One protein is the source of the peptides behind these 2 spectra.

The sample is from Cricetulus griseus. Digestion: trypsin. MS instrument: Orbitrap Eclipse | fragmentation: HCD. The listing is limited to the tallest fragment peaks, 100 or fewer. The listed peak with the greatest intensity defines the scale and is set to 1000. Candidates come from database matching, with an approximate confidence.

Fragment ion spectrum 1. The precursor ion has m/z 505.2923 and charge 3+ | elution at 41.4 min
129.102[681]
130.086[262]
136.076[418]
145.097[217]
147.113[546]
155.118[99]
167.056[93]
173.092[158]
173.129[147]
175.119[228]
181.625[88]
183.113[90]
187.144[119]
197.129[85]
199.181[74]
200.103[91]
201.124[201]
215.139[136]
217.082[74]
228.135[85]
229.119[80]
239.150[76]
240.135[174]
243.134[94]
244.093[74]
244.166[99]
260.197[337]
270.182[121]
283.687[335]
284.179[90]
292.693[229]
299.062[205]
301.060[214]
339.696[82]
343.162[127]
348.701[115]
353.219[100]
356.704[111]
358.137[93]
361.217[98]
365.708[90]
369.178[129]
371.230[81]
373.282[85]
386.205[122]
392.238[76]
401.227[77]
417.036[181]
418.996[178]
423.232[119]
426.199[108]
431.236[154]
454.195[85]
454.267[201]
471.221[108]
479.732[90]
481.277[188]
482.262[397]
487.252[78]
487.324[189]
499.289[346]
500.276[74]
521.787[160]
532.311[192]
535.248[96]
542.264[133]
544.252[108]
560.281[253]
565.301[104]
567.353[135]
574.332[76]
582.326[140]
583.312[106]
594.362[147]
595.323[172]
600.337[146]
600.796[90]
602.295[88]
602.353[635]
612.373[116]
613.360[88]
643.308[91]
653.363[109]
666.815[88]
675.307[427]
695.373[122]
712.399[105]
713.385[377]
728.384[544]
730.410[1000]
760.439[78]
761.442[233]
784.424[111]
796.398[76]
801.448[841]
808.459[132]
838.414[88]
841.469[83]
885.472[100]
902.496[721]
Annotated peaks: [(147.113, "y1 +K"), (260.197, "y2 +I"), (373.282, "y3 +I"), (187.144, "y3++"), (487.324, "y4 +N"), (244.166, "y4++"), (602.353, "y5 +D"), (730.410, "y6 +Q"), (365.708, "y6++"), (801.448, "y7 +A"), (401.227, "y7++"), (902.496, "y8 +T"), (386.205, "b3 +QKE"), (499.289, "b4 +I"), (612.373, "b5 +I"), (129.102, "y1-H2O"), (130.086, "y1-NH3"), (712.399, "y6-H2O"), (713.385, "y6-NH3"), (356.704, "y6-H2O++"), (784.424, "y7-NH3"), (885.472, "y8-NH3"), (239.150, "b2-H2O"), (240.135, "b2-NH3"), (369.178, "b3-NH3"), (481.277, "b4-H2O"), (482.262, "b4-NH3"), (594.362, "b5-H2O"), (348.701, "b6-NH3++"), (145.097, "internal-TA-CO"), (173.092, "internal-TA"), (197.129, "internal-IT-H2O"), (200.103, "internal-AQ"), (215.139, "internal-IT"), (228.135, "internal-NI"), (243.134, "internal-EI"), (244.093, "internal-QD"), (343.162, "internal-DNI"), (353.219, "internal-KEI-H2O"), (358.137, "internal-QDN"), (371.230, "internal-KEI"), (471.221, "internal-QDNI")]
Putative peptide: QKEIITAQDNIIK
Probability: 99%
Also possible: none found

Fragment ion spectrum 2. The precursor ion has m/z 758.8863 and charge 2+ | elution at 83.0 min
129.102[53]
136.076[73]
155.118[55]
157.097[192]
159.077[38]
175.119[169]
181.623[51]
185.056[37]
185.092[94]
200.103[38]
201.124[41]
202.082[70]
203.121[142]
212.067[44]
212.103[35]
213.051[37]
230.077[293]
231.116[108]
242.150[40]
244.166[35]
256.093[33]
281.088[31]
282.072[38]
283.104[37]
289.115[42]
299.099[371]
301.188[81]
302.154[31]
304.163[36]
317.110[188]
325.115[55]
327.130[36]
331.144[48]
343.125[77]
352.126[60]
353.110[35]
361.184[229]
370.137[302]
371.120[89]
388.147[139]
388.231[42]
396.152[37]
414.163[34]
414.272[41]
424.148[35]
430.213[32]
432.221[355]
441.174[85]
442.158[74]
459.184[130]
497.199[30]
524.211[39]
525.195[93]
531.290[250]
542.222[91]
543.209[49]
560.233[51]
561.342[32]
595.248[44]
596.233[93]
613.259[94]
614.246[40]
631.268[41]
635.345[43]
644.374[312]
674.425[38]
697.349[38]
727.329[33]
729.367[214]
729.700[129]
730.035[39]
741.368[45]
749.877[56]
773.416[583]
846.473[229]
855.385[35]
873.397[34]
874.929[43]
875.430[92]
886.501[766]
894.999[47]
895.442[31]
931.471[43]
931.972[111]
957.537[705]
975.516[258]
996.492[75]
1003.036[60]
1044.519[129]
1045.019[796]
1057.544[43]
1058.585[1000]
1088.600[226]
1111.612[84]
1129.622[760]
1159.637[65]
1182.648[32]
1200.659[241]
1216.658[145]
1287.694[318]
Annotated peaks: [(175.119, "y1 +R"), (304.163, "y2 +E"), (361.184, "y3 +G"), (432.221, "y4 +A"), (531.290, "y5 +V"), (644.374, "y6 +L"), (773.416, "y7 +E"), (886.501, "y8 +L"), (957.537, "y9 +A"), (1058.585, "y10 +T"), (1129.622, "y11 +A"), (1200.659, "y12 +A"), (1287.694, "y13 +S"), (230.077, "b2 +DN"), (317.110, "b3 +S"), (388.147, "b4 +A"), (459.184, "b5 +A"), (560.233, "b6 +T"), (631.268, "b7 +A"), (873.397, "b9 +LE"), (1111.612, "y11-H2O"), (1182.648, "y12-H2O"), (635.345, "y13-H2O++"), (212.067, "b2-H2O"), (213.051, "b2-NH3"), (299.099, "b3-H2O"), (370.137, "b4-H2O"), (371.120, "b4-NH3"), (441.174, "b5-H2O"), (442.158, "b5-NH3"), (542.222, "b6-H2O"), (543.209, "b6-NH3"), (613.259, "b7-H2O"), (614.246, "b7-NH3"), (727.329, "b8-NH3"), (855.385, "b9-H2O"), (202.082, "a2"), (289.115, "a3"), (749.877, "precursor-H2O++"), (159.077, "internal-SA")]
Putative peptide: DNSAATALELVAGER
Probability: 99%
Also possible: none found
Probably co-isolated: VMAGALEGDLFIGPK (2+, m/z 759.41): b2 231.116, y2 244.166, y3 301.188, b3 302.154, y4 414.272, b5 430.213, y5 561.342, y6 674.425, b8 729.367, y8 846.473, y9 975.516, y10 1088.600, y11 1159.637, y12 1216.658

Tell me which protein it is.
Structural maintenance of chromosomes protein (Smc2, A0A9J7JAN7).

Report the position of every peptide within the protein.
DNSAATALELVAGER (534-548), QKEIITAQDNIIK (878-890).

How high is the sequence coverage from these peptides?
Residue count: 28 covered of 1191 total (2%).